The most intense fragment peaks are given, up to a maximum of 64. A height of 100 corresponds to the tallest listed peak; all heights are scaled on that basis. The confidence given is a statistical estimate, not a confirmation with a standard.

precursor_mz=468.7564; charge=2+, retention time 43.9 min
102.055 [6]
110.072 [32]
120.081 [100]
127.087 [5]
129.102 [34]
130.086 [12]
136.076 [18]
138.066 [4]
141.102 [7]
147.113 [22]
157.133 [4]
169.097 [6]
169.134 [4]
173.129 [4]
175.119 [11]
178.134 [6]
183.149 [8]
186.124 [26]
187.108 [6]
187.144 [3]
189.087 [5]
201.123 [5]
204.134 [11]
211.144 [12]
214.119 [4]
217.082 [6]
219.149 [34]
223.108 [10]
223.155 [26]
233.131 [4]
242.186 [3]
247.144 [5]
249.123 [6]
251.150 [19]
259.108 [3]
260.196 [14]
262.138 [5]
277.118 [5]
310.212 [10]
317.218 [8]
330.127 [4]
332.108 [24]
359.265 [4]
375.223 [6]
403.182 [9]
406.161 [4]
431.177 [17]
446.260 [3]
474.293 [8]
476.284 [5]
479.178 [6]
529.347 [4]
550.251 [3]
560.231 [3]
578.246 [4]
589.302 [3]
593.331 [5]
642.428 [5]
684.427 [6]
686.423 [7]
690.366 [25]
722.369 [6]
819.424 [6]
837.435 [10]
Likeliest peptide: VFTDDVIK, very strong
Modifications: none
Precursor mass error: +2.0 ppm
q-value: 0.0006
Ion assignments: 120.081 imm F, 129.102 y1-H2O, 130.086 y1-NH3, 147.113 y1, 219.149 a2, 242.186 y2-H2O, 247.144 b2, 260.196 y2, 330.127 int DDV, 332.108 int TDD, 359.265 y3, 431.177 int TDDV, 474.293 y4, 479.178 int FTDD, 550.251 a5, 560.231 b5-H2O, 578.246 b5, 690.366 y6, 819.424 y7-H2O, 837.435 y7

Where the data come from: The origin of the sample is Drosophila melanogaster. Enzyme used for proteolysis: trypsin. The instrument was Q Exactive, and the fragmentation method was HCD.